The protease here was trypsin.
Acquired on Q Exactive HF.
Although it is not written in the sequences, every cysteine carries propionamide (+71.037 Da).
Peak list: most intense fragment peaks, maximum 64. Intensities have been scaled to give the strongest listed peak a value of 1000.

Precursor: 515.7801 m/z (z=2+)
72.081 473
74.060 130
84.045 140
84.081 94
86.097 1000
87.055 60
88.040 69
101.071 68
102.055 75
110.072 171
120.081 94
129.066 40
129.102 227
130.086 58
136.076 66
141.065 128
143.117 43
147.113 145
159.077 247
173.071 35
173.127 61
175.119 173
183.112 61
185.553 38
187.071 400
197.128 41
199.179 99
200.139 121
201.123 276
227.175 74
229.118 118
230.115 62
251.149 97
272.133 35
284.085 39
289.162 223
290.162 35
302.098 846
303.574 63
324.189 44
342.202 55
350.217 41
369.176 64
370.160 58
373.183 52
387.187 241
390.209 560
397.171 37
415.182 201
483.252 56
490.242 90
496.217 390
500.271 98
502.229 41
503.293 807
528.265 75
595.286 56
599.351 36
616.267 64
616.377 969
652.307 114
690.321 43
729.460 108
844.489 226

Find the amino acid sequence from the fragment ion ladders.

Precursor record: m/z 515.7801 | charge 2+ | neutral mass 1029.546 Da.

y ions: C-terminus first, starting mass water plus a proton (19.018):
y1 175.119: +156.101 = R
y? 289.162: +114.043 = tentatively N, or G + G
y? 390.209: +101.047 = T
y? 503.293: +113.084 = L/I
y? 616.377: +113.084 = L/I
y? 729.460: +113.083 = L/I
y? 844.489: +115.029 = D
Difference between MH+ and the last y ion: 186.06 = a gap (could be W, or A + D, or E + G, in either order)

b ions: N-terminus first, starting mass one proton (1.007):
b? 187.071: +186.064 = a gap (could be W, or A + D, or E + G, in either order)
b? 302.098: +115.027 = D
b? 415.182: +113.084 = L/I
b? 528.265: +113.083 = L/I

Putting the steps together: <186.064>DLLLT<114.043>R. This is not a full sequence. Leu and Ile weigh the same, so both are written L.

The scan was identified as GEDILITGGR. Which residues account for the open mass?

186.064 = GE (calculated 186.064)
114.043 = GG (calculated 114.043)
Peptide mass: 1029.545 Da (calculated).

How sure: 99%
Annotation:
  86.097 imm. L/I
  616.377 y6
  302.098 b3
  503.293 y5
  390.209 y4
  187.071 b2
  201.123 DI-28 internal
  159.077 a2
  387.187 a4
  844.489 y8
  289.162 y3
  415.182 b4
  175.119 y1
  84.045 imm. E-18
  74.060 imm. T
  229.118 DI internal
  729.460 y7
  199.179 IL-28 internal
  500.271 a5
  102.055 imm. E
  528.265 b5
  227.175 IL internal
  88.040 imm. D
  342.202 DIL internal
  373.183 y4-17
  284.085 b3-18
  397.171 b4-18
  599.351 y6-17
  272.133 y3-17